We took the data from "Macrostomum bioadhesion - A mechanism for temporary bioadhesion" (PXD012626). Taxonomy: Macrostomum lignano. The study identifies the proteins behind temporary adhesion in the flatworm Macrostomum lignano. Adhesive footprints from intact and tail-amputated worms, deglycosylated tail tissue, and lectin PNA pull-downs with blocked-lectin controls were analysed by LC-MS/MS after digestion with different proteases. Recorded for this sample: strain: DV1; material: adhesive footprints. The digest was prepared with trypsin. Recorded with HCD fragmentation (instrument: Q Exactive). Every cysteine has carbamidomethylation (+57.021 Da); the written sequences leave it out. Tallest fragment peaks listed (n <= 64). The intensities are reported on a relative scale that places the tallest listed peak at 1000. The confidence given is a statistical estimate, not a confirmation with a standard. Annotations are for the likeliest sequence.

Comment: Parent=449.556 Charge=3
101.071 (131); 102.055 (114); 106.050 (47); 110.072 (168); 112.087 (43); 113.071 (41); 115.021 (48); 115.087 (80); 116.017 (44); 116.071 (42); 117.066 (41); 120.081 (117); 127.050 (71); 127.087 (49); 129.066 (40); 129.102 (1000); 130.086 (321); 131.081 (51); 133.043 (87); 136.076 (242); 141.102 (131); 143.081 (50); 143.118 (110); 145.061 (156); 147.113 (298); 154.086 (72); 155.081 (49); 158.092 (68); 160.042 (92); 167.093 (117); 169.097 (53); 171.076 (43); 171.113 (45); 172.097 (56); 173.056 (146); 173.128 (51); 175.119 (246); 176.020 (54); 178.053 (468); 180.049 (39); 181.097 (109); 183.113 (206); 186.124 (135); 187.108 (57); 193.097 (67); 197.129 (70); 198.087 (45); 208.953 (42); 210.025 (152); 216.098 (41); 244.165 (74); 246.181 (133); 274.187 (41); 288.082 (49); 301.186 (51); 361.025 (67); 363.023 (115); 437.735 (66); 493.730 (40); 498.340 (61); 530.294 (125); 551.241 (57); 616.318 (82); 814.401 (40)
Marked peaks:
147.113,y1
246.181,y2
437.735,y7^2+
530.294,y9^2+
616.318,y11^2+
173.056,b2
288.082,b3
551.241,b10^2+
129.102,y1-H2O
130.086,y1-NH3
145.061,a2
102.055,immonium E
112.087,immonium R-NH3
Best hit: N(+0.98)GDGKLDRDEVK
Confidence in the match: secure
Also possible: none
Modified residues: deamidation on N1
Calculated mass: 1345.6474 Da
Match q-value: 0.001
Organism: Macrostomum lignano
Observed mass: 1345.646 Da
Residues the ladder does not order: G4-K5, L6-E10